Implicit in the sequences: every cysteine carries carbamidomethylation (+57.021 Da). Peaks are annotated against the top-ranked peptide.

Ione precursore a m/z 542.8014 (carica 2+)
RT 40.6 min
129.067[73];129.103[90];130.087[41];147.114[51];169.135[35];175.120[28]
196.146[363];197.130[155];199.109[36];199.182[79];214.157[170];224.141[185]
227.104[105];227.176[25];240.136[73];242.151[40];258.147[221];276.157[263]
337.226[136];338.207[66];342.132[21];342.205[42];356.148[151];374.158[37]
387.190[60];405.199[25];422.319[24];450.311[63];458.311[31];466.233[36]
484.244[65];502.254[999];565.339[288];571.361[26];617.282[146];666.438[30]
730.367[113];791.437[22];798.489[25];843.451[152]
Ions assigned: 147.114 -> y1 +K, 276.157 -> y2 +E, 405.199 -> y3 +E, 502.254 -> y4 +P, 617.282 -> y5 +D, 730.367 -> y6 +L, 843.451 -> y7 +L, 242.151 -> b2 +QI, 129.103 -> y1-H2O, 130.087 -> y1-NH3, 258.147 -> y2-H2O, 387.190 -> y3-H2O, 484.244 -> y4-H2O, 224.141 -> b2-H2O, 337.226 -> b3-H2O, 338.207 -> b3-NH3, 450.311 -> b4-H2O, 565.339 -> b5-H2O, 791.437 -> b7-H2O, 214.157 -> a2, 199.109 -> internal PE-CO, 199.182 -> internal IL-CO, 227.104 -> internal PE, 227.176 -> internal IL, 342.132 -> internal DPE, 342.205 -> internal LLD, 356.148 -> internal PEE
Top candidate: QILLDPEEK
Estimated probability: 99%
Modifications: none
Theoretical neutral mass: 1083.5812 Da
Source protein: Protein unc-45 homolog A (UNC45A, Q9H3U1)
Location: 158-166
Taxon: Homo sapiens
Order not shown by the fragments: Q1-I2

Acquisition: Biological source: Homo sapiens. Fragmented using HCD.